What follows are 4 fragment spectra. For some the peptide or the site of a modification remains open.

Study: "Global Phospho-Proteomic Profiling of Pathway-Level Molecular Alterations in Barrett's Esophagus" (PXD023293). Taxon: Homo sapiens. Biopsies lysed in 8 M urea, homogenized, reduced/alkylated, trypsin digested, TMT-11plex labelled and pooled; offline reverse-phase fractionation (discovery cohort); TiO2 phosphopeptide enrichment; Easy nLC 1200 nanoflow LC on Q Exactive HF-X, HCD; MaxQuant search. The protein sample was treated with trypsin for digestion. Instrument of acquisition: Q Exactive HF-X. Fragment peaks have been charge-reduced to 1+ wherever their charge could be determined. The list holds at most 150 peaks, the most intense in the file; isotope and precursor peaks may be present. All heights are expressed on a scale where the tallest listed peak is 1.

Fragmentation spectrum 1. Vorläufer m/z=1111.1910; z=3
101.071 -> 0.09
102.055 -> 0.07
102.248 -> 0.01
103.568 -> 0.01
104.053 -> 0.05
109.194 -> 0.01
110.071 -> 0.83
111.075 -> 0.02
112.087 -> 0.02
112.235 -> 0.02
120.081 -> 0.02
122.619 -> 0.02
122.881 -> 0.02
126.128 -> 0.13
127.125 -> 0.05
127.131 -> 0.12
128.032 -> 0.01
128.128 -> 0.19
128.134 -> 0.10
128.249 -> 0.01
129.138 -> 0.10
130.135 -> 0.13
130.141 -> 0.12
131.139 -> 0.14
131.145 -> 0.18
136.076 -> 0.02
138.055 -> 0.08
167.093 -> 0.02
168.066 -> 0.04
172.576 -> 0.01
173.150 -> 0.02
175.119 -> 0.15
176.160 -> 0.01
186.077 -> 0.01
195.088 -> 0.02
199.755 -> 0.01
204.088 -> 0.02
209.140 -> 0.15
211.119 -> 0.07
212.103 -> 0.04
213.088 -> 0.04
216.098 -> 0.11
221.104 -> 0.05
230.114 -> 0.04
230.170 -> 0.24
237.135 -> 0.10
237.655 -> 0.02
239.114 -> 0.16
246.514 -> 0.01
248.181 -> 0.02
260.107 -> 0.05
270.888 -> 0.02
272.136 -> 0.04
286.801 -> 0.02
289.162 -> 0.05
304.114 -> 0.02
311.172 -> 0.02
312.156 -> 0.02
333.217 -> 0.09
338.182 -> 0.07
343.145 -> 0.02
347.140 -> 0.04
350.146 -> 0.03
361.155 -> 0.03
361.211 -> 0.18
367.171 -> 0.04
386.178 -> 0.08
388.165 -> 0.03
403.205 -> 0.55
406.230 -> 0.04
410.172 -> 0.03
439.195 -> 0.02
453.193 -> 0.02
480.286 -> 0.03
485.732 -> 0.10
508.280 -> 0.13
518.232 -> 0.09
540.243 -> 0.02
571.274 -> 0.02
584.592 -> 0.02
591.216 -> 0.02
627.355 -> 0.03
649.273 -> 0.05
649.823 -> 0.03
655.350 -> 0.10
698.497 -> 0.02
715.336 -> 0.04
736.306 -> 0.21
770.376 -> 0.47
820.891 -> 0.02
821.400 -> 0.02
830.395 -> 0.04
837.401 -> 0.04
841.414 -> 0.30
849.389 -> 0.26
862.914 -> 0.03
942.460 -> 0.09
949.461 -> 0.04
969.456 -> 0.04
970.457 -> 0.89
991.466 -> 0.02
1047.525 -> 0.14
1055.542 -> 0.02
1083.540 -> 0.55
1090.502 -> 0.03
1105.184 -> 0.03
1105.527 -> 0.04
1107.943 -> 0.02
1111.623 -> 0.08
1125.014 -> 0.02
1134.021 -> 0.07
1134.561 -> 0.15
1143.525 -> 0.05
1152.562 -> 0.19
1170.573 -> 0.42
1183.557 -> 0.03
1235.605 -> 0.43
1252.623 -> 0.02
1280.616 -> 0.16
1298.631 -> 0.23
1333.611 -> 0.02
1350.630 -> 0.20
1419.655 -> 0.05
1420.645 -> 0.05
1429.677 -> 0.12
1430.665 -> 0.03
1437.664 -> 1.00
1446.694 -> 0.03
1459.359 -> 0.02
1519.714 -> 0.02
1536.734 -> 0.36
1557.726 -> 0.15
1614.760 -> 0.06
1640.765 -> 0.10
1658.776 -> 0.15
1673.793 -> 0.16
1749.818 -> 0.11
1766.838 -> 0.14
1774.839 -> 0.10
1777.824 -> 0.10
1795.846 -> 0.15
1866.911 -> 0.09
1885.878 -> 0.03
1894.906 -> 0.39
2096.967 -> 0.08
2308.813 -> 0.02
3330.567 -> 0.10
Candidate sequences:
- (tmt)-MFFDAELSQMQTHVSDTSVVLSMDNNR (confidence 0.99)
Elemental formula: C138[13C]4H224N37[15N]O48S3 | Bonds covered: 25 of 26 | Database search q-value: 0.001 | Taxon: Homo sapiens
Fragment annotation: 101.07 Imm-Q, 102.06 Imm-E, 104.05 Imm-M, 110.07 Imm-H, 111.08 Imm-H isotope, 112.09 Imm-R-NH3, 120.08 Imm-F, 126.13 reporter, 127.13 reporter, 127.13 reporter, 128.13 reporter, 128.13 reporter, 129.14 reporter, 130.14 reporter, 130.14 reporter, 131.14 reporter, 131.15 reporter, 175.12 y1+, 209.14 int HV-CO, 211.12 int TH-CO, 212.10 int QT-H2O, 216.10 int SQ, 221.10 int TH-H2O, 230.11 int QT, 230.17 whole tag, 237.14 int HV, 239.11 int TH, 260.11 int QM, 272.14 y2-NH3+, 289.16 y2+, 304.11 int SDT, 333.22 a1+, 338.18 int THV, 343.15 int MQT-H2O, 347.14 int SQM, 361.16 int MQT, 361.21 b1+, 367.17 int QTH, 386.18 y3-NH3+, 388.17 int QMQ, 403.21 y3+, 410.17 int FFD, 439.20 int HVSD, 480.29 a2+, 508.28 b2+, 518.23 y4+, 627.36 a3+, 649.27 y5+, 655.35 b3+, 736.31 y6+, 770.38 b4+, 837.40 y15++, 841.41 b5+, 849.39 y7+, 942.46 a6+, 970.46 b6+, 991.47 b15++, 1047.53 y9+, 1055.54 a7+, 1083.54 b7+, 1090.50 b17-H2O++, 1105.18 prec-H2O+++, 1105.53 prec-H2O+++ isotope, 1125.01 y20++, 1134.02 b18-H2O++, 1134.56 y10+, 1152.56 b8-H2O+, 1170.57 b8+, 1183.56 b19-H2O++, 1235.61 y11+, 1280.62 b9-H2O+, 1298.63 b9+, 1333.61 y12-NH3+, 1350.63 y12+, 1419.66 y13-H2O+, 1420.65 y13-NH3+, 1429.68 b10+, 1437.66 y13+, 1519.71 y14-NH3+, 1536.73 y14+, 1557.73 b11+, 1640.77 b12-H2O+, 1658.78 b12+, 1673.79 y15+, 1774.84 y16+, 1777.82 b13-H2O+, 1795.85 b13+, 1866.91 a14+, 1885.88 y17-NH3+, 1894.91 b14+, 2096.97 b16+

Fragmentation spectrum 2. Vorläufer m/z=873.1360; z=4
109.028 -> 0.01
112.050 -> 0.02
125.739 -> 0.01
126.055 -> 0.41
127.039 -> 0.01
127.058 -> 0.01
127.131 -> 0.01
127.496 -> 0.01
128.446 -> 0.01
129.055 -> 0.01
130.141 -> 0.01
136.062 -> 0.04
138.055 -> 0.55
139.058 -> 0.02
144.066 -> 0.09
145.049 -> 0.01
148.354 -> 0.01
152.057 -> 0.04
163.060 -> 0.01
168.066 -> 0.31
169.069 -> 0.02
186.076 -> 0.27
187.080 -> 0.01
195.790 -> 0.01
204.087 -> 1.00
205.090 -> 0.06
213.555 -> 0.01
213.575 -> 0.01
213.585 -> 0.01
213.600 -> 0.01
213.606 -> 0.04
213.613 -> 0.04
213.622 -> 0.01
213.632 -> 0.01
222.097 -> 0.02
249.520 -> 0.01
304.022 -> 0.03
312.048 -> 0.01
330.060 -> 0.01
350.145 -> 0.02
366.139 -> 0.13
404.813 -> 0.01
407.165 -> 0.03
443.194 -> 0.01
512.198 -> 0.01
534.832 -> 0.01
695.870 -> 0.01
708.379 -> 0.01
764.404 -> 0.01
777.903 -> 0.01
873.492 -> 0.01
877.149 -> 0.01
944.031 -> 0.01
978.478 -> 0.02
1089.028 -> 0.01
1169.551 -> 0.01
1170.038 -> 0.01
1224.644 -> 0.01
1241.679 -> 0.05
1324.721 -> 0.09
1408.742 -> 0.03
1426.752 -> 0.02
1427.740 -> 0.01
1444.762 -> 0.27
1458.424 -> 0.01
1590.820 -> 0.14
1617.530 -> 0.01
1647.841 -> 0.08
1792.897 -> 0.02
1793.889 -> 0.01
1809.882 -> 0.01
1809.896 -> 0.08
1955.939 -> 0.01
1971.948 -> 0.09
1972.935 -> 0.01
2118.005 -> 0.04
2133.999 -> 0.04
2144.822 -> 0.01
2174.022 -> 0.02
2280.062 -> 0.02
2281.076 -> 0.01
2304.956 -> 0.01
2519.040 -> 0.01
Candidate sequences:
- (tmt)-EEHYEEEEEEEEDGAAVAEK(ac)SHRRAEM (confidence 0.60)
- something unlisted (confidence 0.40)
Fragment annotation: 127.13 reporter, 130.14 reporter, 350.15 y3+, 777.90 y14++, 2304.96 b18+

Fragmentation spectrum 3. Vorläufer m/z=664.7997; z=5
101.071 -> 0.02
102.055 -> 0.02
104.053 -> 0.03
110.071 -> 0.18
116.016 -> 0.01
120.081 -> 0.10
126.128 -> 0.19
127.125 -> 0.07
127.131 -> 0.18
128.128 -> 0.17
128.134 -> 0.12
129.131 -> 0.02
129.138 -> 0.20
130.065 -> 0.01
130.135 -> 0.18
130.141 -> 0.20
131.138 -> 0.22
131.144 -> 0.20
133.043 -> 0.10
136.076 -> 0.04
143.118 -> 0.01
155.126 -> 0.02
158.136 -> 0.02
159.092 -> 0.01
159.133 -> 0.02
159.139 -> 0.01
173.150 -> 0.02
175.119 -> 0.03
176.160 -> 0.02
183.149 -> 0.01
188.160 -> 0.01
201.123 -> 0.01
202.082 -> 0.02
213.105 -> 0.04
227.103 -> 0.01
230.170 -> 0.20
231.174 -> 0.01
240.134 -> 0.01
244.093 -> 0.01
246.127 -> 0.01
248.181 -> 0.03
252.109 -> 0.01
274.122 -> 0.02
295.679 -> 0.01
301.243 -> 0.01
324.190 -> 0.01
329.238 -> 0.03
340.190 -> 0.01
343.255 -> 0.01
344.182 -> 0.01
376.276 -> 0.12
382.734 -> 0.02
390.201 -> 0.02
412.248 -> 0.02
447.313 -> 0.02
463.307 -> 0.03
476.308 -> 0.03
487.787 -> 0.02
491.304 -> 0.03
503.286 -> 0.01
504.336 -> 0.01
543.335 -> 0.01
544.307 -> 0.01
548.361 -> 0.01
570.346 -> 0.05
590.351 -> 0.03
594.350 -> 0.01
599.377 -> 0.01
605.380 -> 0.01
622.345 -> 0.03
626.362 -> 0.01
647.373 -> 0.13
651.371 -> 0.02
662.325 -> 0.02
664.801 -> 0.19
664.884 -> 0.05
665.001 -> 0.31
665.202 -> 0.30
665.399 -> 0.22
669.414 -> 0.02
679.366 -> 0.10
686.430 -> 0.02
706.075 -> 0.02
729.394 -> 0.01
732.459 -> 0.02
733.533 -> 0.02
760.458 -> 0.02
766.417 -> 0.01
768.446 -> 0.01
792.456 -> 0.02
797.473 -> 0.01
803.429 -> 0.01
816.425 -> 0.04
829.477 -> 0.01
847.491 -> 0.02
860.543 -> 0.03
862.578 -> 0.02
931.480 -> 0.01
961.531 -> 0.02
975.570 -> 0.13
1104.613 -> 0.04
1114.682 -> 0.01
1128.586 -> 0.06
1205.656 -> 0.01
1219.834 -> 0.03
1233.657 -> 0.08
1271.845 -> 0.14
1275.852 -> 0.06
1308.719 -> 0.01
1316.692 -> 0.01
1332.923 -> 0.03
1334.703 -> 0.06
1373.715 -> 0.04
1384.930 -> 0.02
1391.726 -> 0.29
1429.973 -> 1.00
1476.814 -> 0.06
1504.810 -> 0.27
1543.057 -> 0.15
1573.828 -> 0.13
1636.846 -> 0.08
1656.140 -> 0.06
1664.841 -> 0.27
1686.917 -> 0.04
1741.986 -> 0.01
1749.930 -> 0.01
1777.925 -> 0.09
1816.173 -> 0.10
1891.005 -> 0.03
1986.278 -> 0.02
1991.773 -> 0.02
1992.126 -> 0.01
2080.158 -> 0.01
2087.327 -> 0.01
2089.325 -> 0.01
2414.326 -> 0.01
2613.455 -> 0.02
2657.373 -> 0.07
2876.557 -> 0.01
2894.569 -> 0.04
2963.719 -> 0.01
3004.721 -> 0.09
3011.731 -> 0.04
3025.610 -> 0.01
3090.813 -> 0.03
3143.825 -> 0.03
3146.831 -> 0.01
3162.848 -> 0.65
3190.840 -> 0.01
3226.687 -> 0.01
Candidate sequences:
- (tmt)-C(cam)IK(tmt)DEETGLC(cam)LLPLK(tmt)EK(tmt)K(tmt) (confidence 0.99)
Elemental formula: C134[13C]20H264N29[15N]5O40S2 | Bonds covered: 17 of 17 | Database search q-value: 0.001 | Taxon: Homo sapiens
Fragment annotation: 102.06 Imm-E, 126.13 reporter, 127.13 reporter, 127.13 reporter, 128.13 reporter, 128.13 reporter, 129.13 reporter, 129.14 reporter, 130.14 reporter, 130.14 reporter, 131.14 reporter, 131.14 reporter, 133.04 Imm-C(cam), 230.17 whole tag, 231.17 whole tag isotope, 246.13 int LC(cam)-CO, 274.12 int LC(cam), 376.28 y1+, 390.20 b1+, 503.29 b2+, 664.80 prec^5, 665.00 prec^5 isotope, 665.20 prec^5 2nd isotope, 665.40 prec^5 3rd isotope, 733.53 y2+, 860.54 b3+, 862.58 y3+, 975.57 b4+, 1104.61 b5+, 1205.66 a6+, 1219.83 y4+, 1233.66 b6+, 1316.69 b7-H2O+, 1332.92 y5+, 1334.70 b7+, 1373.72 b8-H2O+, 1391.73 b8+, 1429.97 y6+, 1476.81 a9+, 1504.81 b9+, 1543.06 y7+, 1636.85 a10+, 1656.14 y8+, 1664.84 b10+, 1749.93 a11+, 1777.93 b11+, 1816.17 y9+, 1891.01 b12+, 1986.28 y11+, 2087.33 y12+

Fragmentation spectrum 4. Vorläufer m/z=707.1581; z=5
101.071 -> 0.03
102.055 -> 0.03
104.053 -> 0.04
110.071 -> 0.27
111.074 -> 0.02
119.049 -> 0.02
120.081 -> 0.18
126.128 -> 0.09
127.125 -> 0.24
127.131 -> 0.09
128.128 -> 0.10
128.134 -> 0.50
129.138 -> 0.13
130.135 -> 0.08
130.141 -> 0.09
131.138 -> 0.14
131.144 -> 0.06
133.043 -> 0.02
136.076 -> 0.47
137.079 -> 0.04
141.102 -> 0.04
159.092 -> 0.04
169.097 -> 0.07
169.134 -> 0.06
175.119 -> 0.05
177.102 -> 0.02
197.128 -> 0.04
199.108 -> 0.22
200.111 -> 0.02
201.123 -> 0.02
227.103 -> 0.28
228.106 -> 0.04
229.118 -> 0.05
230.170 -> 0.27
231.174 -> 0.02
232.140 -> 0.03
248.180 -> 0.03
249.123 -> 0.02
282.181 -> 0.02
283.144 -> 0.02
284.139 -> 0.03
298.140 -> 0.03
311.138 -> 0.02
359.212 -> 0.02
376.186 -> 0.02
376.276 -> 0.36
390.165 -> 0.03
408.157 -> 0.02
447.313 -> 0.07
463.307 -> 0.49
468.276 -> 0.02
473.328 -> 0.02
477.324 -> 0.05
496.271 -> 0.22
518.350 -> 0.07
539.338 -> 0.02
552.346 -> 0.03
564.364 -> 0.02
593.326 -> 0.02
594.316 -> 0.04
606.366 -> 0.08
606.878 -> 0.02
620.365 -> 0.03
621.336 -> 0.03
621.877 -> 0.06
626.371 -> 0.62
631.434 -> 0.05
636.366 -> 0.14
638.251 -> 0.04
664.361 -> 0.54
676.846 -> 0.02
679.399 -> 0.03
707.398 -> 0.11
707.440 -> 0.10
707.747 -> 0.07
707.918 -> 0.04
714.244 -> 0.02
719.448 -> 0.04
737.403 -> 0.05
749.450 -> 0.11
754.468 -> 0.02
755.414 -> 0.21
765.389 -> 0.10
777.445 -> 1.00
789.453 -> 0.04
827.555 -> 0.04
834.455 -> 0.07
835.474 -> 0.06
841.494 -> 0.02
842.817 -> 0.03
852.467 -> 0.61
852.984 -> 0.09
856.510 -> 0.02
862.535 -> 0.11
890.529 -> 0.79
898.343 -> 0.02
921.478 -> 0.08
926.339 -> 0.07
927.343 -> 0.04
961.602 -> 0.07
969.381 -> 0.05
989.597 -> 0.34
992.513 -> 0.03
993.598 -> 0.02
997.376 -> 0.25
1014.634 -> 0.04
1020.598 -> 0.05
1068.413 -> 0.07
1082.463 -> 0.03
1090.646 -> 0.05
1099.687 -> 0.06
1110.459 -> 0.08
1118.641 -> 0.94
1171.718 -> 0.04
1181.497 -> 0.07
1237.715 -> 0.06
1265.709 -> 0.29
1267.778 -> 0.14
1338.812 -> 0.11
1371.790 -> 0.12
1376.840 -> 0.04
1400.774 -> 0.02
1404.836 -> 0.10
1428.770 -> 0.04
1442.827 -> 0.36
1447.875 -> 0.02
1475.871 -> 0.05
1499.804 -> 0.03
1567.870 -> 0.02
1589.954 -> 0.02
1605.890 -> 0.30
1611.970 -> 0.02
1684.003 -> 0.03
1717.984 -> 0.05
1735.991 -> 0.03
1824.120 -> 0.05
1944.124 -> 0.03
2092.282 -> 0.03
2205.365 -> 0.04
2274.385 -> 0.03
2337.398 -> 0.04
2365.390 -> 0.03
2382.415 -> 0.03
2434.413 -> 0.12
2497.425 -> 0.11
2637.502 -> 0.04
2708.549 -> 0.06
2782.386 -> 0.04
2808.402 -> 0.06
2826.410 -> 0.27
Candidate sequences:
- (tmt)-EHPALLVEFYAPWC(cam)GHC(cam)QALAPEYSK(tmt) (confidence 0.99)
Elemental formula: C157[13C]8H241N37[15N]2O43S2 | Bonds covered: 16 of 25 | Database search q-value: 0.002 | Taxon: Homo sapiens
Fragment annotation: 101.07 Imm-Q, 102.06 Imm-E, 110.07 Imm-H, 111.07 Imm-H isotope, 120.08 Imm-F, 126.13 reporter, 127.13 reporter, 127.13 reporter, 128.13 reporter, 128.13 reporter, 129.14 reporter, 130.14 reporter, 130.14 reporter, 131.14 reporter, 131.14 reporter, 133.04 Imm-C(cam), 136.08 Imm-Y, 137.08 Imm-Y isotope, 141.10 int PA-CO, 159.09 Imm-W, 169.10 int PA, 199.11 int PE-CO, 200.11 int PE-CO isotope, 201.12 int VE-CO, 227.10 int PE, 228.11 int PE isotope, 229.12 int VE, 230.17 whole tag, 231.17 whole tag isotope, 282.18 int PAL, 283.14 int FY-CO, 284.14 int PW, 298.14 int APE, 311.14 int FY, 359.21 b1+, 376.19 int VEF, 376.28 y1+, 390.17 int PEY, 463.31 y2+, 468.28 a2+, 496.27 b2+, 593.33 b3+, 626.37 y3+, 636.37 a4+, 638.25 int PWC(cam)GH, 664.36 b4+, 737.40 y4-H2O+, 749.45 a5+, 755.41 y4+, 777.45 b5+, 834.46 y5-H2O+, 852.47 y5+, 862.54 a6+, 890.53 b6+, 961.60 a7+, 989.60 b7+, 1090.65 a8+, 1118.64 b8+, 1237.72 a9+, 1265.71 b9+, 1400.77 a10+, 1428.77 b10+, 1499.80 b11+